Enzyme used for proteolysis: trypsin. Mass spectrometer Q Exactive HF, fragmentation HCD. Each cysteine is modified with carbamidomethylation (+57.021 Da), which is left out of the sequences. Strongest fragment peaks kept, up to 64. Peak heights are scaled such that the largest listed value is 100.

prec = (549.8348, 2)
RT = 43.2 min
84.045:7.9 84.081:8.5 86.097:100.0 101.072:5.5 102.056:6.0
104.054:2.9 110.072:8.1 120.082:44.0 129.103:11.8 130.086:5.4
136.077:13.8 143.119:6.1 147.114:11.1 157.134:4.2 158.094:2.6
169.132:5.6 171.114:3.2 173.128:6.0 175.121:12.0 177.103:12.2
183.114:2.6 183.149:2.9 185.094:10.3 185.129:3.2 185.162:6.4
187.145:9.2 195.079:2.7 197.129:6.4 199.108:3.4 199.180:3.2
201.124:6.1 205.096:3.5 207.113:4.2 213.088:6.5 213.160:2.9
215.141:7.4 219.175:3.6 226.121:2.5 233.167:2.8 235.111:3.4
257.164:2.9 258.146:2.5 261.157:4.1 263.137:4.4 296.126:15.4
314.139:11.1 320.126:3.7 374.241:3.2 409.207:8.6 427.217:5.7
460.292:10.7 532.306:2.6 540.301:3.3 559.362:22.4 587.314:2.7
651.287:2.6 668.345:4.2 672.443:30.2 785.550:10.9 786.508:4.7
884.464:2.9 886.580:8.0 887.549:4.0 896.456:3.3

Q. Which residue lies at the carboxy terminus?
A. Arginine (R).

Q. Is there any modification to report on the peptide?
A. None to report.

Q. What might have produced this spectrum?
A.
  DPTLLVSVVR - very strong

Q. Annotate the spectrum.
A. 175.121 = y1+ | 460.292 = y4+ | 559.362 = y5+ | 672.443 = y6+ | 886.580 = y8+ | 213.088 = b2+ | 314.139 = b3+ | 427.217 = b4+ | 540.301 = b5+ | 158.094 = y1-NH3+ | 257.164 = y2-NH3+ | 195.079 = b2-H2O+ | 296.126 = b3-H2O+ | 409.207 = b4-H2O+ | 185.094 = a2+ | 171.114 = internal-PT-CO | 187.145 = internal-TL-CO | 197.129 = internal-TL-H2O | 199.108 = internal-PT | 213.160 = internal-LV | 215.141 = internal-TL | 86.097 = imm(L/I)
Another precursor seems to contribute: GFDLMYIGGK (2+), giving 147.114 = y1+ | 261.157 = y3+ | 320.126 = b3+ | 374.241 = y4+ | 668.345 = y6+ | 896.456 = y8+